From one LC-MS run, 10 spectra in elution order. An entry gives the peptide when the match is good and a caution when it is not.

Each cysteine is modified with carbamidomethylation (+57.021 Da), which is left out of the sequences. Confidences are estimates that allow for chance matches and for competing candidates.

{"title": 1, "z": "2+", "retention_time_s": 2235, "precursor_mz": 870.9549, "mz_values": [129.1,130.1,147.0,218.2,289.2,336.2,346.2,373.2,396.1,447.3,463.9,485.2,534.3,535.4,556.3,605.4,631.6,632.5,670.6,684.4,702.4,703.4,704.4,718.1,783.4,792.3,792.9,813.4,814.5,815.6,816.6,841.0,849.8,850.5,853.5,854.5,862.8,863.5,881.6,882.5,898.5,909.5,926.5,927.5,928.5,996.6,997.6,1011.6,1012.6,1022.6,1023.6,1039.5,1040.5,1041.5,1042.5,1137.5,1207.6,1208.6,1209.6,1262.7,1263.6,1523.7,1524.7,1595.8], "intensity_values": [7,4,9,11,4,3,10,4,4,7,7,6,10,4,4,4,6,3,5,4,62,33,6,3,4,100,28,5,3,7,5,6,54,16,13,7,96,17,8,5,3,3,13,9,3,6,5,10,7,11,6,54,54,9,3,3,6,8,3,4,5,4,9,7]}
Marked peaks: none
ID: unidentified

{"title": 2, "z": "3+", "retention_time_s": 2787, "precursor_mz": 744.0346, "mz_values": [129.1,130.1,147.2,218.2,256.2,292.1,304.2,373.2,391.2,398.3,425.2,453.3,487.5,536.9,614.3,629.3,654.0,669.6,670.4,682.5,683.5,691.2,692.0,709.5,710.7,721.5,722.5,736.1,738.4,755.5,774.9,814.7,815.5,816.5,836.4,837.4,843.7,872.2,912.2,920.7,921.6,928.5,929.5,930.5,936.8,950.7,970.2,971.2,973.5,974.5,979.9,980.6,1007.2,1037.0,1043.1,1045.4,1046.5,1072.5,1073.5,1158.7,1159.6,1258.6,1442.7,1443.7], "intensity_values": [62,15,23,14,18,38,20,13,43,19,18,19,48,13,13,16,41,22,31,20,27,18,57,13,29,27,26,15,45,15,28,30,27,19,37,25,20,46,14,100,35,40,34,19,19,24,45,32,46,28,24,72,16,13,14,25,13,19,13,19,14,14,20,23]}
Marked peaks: 614.3 = y5; 1045.4 = y10; 1158.7 = y11; 629.3 = y12(2+); 973.5 = b8; 487.5 = b8(2+); 1072.5 = b9; 536.9 = b9(2+); 453.3 = b12(3+); 950.7 = b18(2+); 670.4 = b12-H2O(2+); 738.4 = precursor-H2O(3+); 974.5 = b8 13C; 1046.5 = y10 13C; 1073.5 = b9 13C; 1159.6 = y11 13C
ID: EEEPTHHLVLTASDGGEPRR (uncertain)

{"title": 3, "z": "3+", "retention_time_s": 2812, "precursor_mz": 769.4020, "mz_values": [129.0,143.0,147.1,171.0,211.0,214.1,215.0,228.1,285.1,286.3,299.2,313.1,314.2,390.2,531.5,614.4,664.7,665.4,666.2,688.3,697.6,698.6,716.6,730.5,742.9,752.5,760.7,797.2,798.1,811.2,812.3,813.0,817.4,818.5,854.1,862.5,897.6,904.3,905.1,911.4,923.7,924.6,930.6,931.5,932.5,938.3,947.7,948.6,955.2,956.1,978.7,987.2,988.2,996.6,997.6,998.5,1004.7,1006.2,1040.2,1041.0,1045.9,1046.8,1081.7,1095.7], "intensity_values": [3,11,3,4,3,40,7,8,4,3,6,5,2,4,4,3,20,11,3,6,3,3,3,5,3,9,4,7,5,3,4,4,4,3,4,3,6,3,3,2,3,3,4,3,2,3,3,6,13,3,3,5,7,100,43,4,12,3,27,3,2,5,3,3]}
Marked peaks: 897.6 = y16(2+); 955.2 = y17(2+); 1004.7 = y18(2+); 1040.2 = y19(2+); 228.1 = b2; 299.2 = b3; 665.4 = b7-H2O; 666.2 = b7-H2O 13C
ID: VQAVDAVAAELAAEHYHDIKR (probable)
Calculated monoisotopic mass: 2305.1815 Da | Explained intensity: 17% | Bonds covered: 4 of 20 | Species: Mus musculus

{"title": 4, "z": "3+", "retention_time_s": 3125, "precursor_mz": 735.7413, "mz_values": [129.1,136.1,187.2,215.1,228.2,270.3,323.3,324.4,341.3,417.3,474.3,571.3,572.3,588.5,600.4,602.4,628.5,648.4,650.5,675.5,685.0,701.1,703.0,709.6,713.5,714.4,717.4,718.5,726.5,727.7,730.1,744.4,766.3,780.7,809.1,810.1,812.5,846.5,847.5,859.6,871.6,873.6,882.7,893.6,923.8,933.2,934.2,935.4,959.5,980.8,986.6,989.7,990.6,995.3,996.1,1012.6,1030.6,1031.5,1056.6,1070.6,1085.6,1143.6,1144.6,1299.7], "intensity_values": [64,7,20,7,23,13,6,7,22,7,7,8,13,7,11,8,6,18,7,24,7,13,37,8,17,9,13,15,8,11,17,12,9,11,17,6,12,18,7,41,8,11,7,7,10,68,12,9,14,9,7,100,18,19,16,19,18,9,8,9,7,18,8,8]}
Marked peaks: 474.3 = y4; 602.4 = y5; 717.4 = y6; 846.5 = y7; 959.5 = y8; 1030.6 = y9; 1143.6 = y10; 1299.7 = y12; 650.5 = y12(2+); 701.1 = y13(2+); 744.4 = y14(2+); 809.1 = y15(2+); 859.6 = y16(2+); 933.2 = y17(2+); 989.7 = y18(2+); 703.0 = y19(3+); 228.2 = b2; 341.3 = b3; 718.5 = b6; 588.5 = b11(2+); 215.1 = y2-NH3; 1012.6 = y9-H2O; 323.3 = b3-H2O; 571.3 = b5-H2O; 572.3 = y10(2+) or b5-NH3; 730.1 = precursor-H2O(3+); 847.5 = y7 13C; 1031.5 = y9 13C; 1144.6 = y10 13C
ID: VKLFTESTGVLALEDKELGR (secure)
Calculated monoisotopic mass: 2204.2052 Da | Explained intensity: 56% | Bonds covered: 15 of 19

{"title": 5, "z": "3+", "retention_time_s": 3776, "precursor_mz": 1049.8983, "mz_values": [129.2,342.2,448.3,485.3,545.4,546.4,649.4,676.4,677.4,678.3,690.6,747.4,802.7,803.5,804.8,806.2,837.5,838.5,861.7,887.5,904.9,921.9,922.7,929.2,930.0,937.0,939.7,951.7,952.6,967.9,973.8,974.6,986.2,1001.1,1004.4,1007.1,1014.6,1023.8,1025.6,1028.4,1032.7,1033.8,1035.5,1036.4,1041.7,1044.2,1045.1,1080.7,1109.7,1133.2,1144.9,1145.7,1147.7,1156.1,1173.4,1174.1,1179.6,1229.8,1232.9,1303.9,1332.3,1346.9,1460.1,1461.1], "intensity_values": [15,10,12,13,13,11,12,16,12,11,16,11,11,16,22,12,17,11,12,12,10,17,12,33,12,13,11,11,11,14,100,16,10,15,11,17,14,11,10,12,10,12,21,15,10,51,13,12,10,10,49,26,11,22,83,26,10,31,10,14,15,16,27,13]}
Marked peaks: 485.3 = y5; 837.5 = y9; 1080.7 = y11; 1179.6 = y12; 804.8 = y16(2+); 1144.9 = y23(2+); 1173.4 = y24(2+); 1229.8 = y25(2+); 1346.9 = y27(2+); 1460.1 = y29(2+); 973.8 = y29(3+); 803.5 = b7; 1156.1 = b22(2+); 1332.3 = b26(2+); 129.2 = y1-H2O; 1025.6 = b20-H2O(2+); 690.6 = b6 or y14(2+); 1044.2 = precursor-H2O(3+); 838.5 = y9 13C
ID: KTPESFLGPNAALVDLDSLVSRPGPTPPGSK (probable)
Calculated monoisotopic mass: 3146.6612 Da | Explained intensity: 47% | Bonds covered: 10 of 30 | Species: Mus musculus

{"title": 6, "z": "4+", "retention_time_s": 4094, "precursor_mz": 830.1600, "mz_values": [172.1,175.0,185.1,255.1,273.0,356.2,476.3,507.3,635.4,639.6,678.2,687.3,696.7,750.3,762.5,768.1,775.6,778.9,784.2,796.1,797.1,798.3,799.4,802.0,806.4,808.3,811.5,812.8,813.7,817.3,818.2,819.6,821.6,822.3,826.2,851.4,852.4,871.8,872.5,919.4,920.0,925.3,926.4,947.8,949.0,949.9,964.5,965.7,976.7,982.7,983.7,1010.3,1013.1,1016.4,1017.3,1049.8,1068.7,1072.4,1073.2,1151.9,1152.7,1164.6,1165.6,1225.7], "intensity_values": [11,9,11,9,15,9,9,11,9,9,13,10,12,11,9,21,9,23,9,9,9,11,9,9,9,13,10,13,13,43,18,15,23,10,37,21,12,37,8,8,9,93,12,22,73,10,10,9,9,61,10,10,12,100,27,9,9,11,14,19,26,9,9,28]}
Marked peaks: 175.0 = y1; 507.3 = y4; 635.4 = y5; 750.3 = y6; 851.4 = y7; 1164.6 = y10; 639.6 = y11(2+); 796.1 = y14(2+); 947.8 = y17(2+); 1072.4 = y19(2+); 1151.9 = y21(2+); 817.3 = y22(3+); 871.8 = y23(3+); 925.3 = y24(3+); 1049.8 = y28(3+); 172.1 = b2; 273.0 = b3; 1016.4 = b9; 255.1 = b3-H2O; 356.2 = b4-H2O; 964.5 = y8 or b18(2+); 1068.7 = b20-H2O(2+) or y29(3+); 852.4 = y7 13C; 1017.3 = b9 13C; 1165.6 = y10 13C
ID: NGTTTACYFGTIHTDSSLILAEITDKFGQR (secure)
Calculated monoisotopic mass: 3316.6034 Da | Explained intensity: 46% | Bonds covered: 16 of 29

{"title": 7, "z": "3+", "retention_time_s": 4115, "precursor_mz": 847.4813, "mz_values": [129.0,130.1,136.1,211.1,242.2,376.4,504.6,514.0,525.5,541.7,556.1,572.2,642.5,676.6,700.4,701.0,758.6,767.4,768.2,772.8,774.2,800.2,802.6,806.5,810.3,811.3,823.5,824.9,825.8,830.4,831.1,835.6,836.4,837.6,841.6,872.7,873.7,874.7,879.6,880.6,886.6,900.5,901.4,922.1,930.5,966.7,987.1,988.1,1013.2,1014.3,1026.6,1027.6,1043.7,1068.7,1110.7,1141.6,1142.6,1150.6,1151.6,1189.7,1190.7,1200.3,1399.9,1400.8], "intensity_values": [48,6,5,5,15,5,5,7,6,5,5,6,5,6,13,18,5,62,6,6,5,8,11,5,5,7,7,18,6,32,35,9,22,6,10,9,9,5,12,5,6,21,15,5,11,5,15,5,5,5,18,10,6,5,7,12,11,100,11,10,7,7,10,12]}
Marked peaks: 376.4 = y3; 879.6 = y7; 1026.6 = y8; 514.0 = y8(2+); 1189.7 = y9; 1399.9 = y11; 700.4 = y11(2+); 830.4 = y13(2+); 1150.6 = y19(2+); 767.4 = y19(3+); 242.2 = b2; 1141.6 = b10; 676.6 = b12(2+); 129.0 = y1-H2O; 841.6 = precursor-H2O(3+); 136.1 = imm(Y); 880.6 = y7 13C; 1027.6 = y8 13C; 1190.7 = y9 13C
ID: LKPGLEKDFLPLYFGWFLTKK (probable)
Calculated monoisotopic mass: 2539.4243 Da | Explained intensity: 49% | Bonds covered: 7 of 20 | Species: Mus musculus

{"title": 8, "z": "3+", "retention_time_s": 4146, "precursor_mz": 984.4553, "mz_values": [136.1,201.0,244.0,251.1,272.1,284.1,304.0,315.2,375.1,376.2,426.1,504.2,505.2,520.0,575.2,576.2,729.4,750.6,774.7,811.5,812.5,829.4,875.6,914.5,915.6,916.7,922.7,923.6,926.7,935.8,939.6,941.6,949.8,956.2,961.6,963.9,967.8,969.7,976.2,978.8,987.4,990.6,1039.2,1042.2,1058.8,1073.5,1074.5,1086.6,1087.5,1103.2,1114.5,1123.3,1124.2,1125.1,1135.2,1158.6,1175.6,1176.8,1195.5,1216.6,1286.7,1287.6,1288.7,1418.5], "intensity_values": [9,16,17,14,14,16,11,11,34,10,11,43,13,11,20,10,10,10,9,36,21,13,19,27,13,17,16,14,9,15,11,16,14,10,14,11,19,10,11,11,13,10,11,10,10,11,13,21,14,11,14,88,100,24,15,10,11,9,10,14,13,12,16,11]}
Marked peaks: none
ID: unidentified

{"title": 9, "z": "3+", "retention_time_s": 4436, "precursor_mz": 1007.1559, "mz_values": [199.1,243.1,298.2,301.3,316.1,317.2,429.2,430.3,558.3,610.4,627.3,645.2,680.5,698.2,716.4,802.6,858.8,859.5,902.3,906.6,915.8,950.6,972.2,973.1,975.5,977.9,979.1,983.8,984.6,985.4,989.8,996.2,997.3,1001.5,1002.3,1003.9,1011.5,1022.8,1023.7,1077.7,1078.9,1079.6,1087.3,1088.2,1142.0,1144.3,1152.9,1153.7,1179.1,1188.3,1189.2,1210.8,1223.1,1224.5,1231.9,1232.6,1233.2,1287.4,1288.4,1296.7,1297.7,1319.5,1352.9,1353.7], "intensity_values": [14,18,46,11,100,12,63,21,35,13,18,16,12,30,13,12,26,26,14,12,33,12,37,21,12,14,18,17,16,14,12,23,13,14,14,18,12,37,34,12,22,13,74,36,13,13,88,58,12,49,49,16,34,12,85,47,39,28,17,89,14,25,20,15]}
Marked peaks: 1011.5 = y9; 915.8 = y16(2+); 972.2 = y17(2+); 1022.8 = y18(2+); 1087.3 = y19(2+); 1152.9 = y20(2+); 1188.3 = y21(2+); 1231.9 = y22(2+); 1352.9 = y24(2+); 902.3 = y24(3+); 316.1 = b3; 429.2 = b4; 558.3 = b5; 645.2 = b6; 716.4 = b7; 1179.1 = y21-H2O(2+); 627.3 = b6-H2O; 698.2 = b7-H2O; 996.2 = b18-H2O(2+); 610.4 = y5 or y11(2+); 906.6 = y16-H2O(2+) or y8-H2O; 1001.5 = precursor-H2O(3+); 430.3 = b4 13C
ID: [+42.0106]-GSELESAMETLINVFHAHSGKEGDKYK (probable)
Calculated monoisotopic mass: 3018.4393 Da | Explained intensity: 47% | Bonds covered: 10 of 26 | Species: Mus musculus

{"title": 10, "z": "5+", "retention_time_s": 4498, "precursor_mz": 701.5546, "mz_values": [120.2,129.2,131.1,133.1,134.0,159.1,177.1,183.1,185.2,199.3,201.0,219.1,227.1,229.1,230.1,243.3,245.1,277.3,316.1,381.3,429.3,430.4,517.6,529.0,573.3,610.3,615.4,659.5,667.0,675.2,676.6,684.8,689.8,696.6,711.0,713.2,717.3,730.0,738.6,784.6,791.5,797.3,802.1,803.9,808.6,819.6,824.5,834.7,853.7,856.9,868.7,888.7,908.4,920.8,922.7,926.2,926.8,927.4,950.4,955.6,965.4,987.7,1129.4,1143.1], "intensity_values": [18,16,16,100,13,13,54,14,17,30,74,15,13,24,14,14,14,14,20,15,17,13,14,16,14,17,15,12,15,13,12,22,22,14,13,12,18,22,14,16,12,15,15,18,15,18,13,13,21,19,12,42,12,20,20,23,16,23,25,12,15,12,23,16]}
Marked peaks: 573.3 = y5; 802.1 = y17(2+); 927.4 = y20(2+); 1129.4 = y25(2+); 888.7 = y29-H2O(3+); 120.2 = imm(F)
ID: GPPGVGGFPGPRGNDGSSGPPGPPGGVGPKGPEGLQGQK (uncertain)

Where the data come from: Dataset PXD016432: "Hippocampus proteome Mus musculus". The specimen is from Mus musculus. The digesting enzyme was trypsin. Instrument: Orbitrap Fusion ETD (fragmentation by HCD). Fragments were measured at unit resolution, so match them within 0.5 m/z.